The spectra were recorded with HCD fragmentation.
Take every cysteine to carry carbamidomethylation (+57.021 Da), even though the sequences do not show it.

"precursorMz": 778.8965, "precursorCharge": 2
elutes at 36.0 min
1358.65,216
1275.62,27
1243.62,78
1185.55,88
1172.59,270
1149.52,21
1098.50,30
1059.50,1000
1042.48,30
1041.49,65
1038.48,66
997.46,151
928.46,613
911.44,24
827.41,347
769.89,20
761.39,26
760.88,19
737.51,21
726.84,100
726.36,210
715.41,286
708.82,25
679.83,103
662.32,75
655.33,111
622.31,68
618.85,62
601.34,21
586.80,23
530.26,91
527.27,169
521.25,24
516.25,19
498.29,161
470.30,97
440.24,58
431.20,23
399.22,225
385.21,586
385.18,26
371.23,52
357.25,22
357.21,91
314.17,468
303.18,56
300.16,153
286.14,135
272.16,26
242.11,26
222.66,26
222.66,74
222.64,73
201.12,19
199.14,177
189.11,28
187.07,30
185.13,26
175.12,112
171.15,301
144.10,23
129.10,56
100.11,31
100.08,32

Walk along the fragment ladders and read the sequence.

The neutral mass calculated from the precursor m/z 778.8965 and charge 2+ is 1555.778 Da.

y series, C-terminal residue first, counted from water plus a proton (19.018):
y1 175.12: +156.10 = R
y2 303.18: +128.06 = Q
y3 440.24: +137.06 = H
y4 527.27: +87.03 = S
y5 655.33: +128.06 = Q
y6 726.36: +71.03 = A
y7 827.41: +101.05 = T
y8 928.46: +101.05 = T
y9 1059.50: +131.04 = M
y10 1172.59: +113.09 = L/I
y11 1243.62: +71.03 = A
y12 1358.65: +115.03 = D
Final y -> MH+: 198.14 = possibly V + V

The b series goes from the N-terminus, and its starting value is a proton (1.007):
b2 199.14: +198.13 = possibly V + V
b3 314.17: +115.03 = D
b4 385.21: +71.04 = A
b5 498.29: +113.08 = L/I

Putting the steps together: [gap 198.13]DALMTTAQSHQR. This is not a full sequence. L is written for L/I.

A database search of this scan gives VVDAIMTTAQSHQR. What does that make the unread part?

The gap of 198.13 is VV, calculated 198.137.
The whole peptide comes to 1555.778 Da, against 1555.778 measured.

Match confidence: high, 99%
Ions assigned: a2 (171.15) | y1 (175.12) | int AI (185.13) | int DA (187.07) | b2 (199.14) | int VDA (286.14) | int DAI (300.16) | y2 (303.18) | b3 (314.17) | a4 (357.21) | b4 (385.21) | int VDAI (399.22) | int DAIM (431.20) | y3 (440.24) | a5 (470.30) | b5 (498.29) | y9-H2O^2 (521.25) | y4 (527.27) | y9^2 (530.26) | y10^2 (586.80) | y11^2 (622.31) | y5 (655.33) | y12^2 (679.83) | y6 (726.36) | prec-H2O^2 (769.89) | y7 (827.41) | y8-NH3 (911.44) | y8 (928.46) | y9-H2O (1041.49) | y9-NH3 (1042.48) | y9 (1059.50) | y10 (1172.59) | y11 (1243.62) | y12 (1358.65)